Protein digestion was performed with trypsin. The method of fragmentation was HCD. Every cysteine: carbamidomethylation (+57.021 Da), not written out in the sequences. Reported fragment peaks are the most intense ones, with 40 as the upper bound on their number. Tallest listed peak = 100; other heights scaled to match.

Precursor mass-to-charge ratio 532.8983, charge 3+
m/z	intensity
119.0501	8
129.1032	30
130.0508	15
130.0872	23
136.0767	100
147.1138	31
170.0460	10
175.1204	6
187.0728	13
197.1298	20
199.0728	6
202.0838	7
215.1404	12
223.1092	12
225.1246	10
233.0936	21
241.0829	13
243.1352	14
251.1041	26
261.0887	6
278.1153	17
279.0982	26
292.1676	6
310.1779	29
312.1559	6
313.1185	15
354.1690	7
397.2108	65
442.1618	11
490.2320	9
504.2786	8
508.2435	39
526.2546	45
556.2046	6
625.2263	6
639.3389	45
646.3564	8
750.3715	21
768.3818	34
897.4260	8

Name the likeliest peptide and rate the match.
YDYNSGEELESYK
Conf.: 99%
Not ruled out: none

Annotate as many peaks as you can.
147.1138 (y1), 310.1779 (y2), 397.2108 (y3), 526.2546 (y4), 639.3389 (y5), 768.3818 (y6), 897.4260 (y7), 279.0982 (b2), 442.1618 (b3), 556.2046 (b4), 129.1032 (y1-H2O), 130.0872 (y1-NH3), 292.1676 (y2-H2O), 508.2435 (y4-H2O), 750.3715 (y6-H2O), 261.0887 (b2-H2O), 625.2263 (b5-H2O), 251.1041 (a2), 187.0728 (internal-GE), 202.0838 (internal-NS), 215.1404 (internal-EL-CO), 225.1246 (internal-EL-H2O), 243.1352 (internal-EL), 278.1153 (internal-YN), 136.0767 (imm. Y)

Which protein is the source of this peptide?
Serine-threonine kinase receptor-associated protein (STRAP, Q9Y3F4), residues 250 to 262.

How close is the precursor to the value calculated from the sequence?
The m/z should be 532.8949 in theory, so the error is +6.5 ppm.

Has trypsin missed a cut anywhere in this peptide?
Zero missed sites.